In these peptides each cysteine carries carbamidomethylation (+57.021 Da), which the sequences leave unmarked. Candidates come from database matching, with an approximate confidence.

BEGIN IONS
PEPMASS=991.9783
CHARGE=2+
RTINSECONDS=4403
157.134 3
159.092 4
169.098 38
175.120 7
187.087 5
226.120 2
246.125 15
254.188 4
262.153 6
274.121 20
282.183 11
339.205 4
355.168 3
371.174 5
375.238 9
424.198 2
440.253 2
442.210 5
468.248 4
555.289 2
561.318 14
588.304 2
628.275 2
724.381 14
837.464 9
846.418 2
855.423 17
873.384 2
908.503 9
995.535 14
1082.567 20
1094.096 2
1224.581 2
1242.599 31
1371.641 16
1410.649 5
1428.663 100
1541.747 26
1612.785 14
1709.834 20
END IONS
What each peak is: 175.120 (y1) | 262.153 (y2) | 375.238 (y3) | 561.318 (y4) | 724.381 (y5) | 837.464 (y6) | 908.503 (y7) | 995.535 (y8) | 1082.567 (y9) | 1242.599 (y10) | 1371.641 (y11) | 1428.663 (y12) | 1541.747 (y13) | 1612.785 (y14) | 1709.834 (y15) | 855.423 (y15++) | 274.121 (b2) | 371.174 (b3) | 442.210 (b4) | 555.289 (b5) | 1224.581 (y10-H2O) | 1410.649 (y12-H2O) | 846.418 (y15-H2O++) | 424.198 (b4-H2O) | 246.125 (a2) | 169.098 (internal-PA) | 282.183 (internal-PAI) | 339.205 (internal-PAIG) | 468.248 (internal-PAIGE) | 628.275 (internal-PAIGEC) | 159.092 (imm. W)
Plausible peptides:
1) SWPAIGECSSALYWLSR [0.99]
Modifications: only the fixed ones
Molecular formula: C90H131N23O26S
Monoisotopic mass: 1981.9356 Da
Precursor error: +3.2 ppm
Matched intensity: 94%
Bond coverage: 15 of 16
Protein's organism: Zalophus californianus
Precursor neutral mass: 1981.942 Da
Residues the ladder does not order: S1-W2

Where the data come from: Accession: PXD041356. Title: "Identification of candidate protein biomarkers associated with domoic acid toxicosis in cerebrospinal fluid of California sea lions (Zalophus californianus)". Taxonomy: Zalophus californianus. The sample: material: cerebrospinal fluid; setting: stranded animals in rehabilitation, collected post-mortem. The enzyme used for digestion was trypsin. Measurements were performed with Orbitrap Fusion Lumos as the instrument.